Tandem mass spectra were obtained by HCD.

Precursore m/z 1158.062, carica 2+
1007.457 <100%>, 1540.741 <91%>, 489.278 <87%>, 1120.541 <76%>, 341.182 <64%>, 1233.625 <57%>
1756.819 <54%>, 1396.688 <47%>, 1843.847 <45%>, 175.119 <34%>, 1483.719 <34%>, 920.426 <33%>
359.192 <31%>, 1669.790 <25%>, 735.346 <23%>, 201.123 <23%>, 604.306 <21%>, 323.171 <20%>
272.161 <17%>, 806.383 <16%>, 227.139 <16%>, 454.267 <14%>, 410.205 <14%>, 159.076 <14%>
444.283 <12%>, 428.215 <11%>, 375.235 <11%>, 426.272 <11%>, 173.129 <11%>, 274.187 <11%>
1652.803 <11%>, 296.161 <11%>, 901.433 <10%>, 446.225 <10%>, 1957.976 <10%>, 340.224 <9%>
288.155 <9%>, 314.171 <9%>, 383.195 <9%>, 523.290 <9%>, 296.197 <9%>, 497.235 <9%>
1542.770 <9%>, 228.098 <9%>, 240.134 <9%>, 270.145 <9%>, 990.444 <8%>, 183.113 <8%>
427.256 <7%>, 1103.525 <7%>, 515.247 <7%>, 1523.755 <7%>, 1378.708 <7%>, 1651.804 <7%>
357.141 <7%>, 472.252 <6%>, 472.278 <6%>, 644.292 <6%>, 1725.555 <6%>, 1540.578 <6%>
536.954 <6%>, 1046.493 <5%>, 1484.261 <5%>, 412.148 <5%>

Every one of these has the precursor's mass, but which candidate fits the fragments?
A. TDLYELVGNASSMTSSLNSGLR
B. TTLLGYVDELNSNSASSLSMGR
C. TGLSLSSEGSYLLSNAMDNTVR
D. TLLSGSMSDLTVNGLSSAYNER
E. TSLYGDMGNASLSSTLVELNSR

The answer is C.

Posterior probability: 99%
Peak labels: 159.076 b2+; 173.129 LS-CO internal; 175.119 y1+; 183.113 LS-H2O internal; 201.123 LS internal; 270.145 SLS-H2O internal; 272.161 b3+; 274.187 y2+; 288.155 SLS internal; 341.182 b4-H2O+; 359.192 b4+; 375.235 y3+; 444.283 a5+; 454.267 b5-H2O+; 472.252 y4-NH3+; 472.278 b5+; 489.278 y4+; 604.306 y5+; 735.346 y6+; 806.383 y7+; 901.433 b10-H2O+; 920.426 y8+; 1007.457 y9+; 1103.525 y10-NH3+; 1120.541 y10+; 1233.625 y11+; 1396.688 y12+; 1483.719 y13+; 1540.741 y14+; 1669.790 y15+; 1756.819 y16+; 1843.847 y17+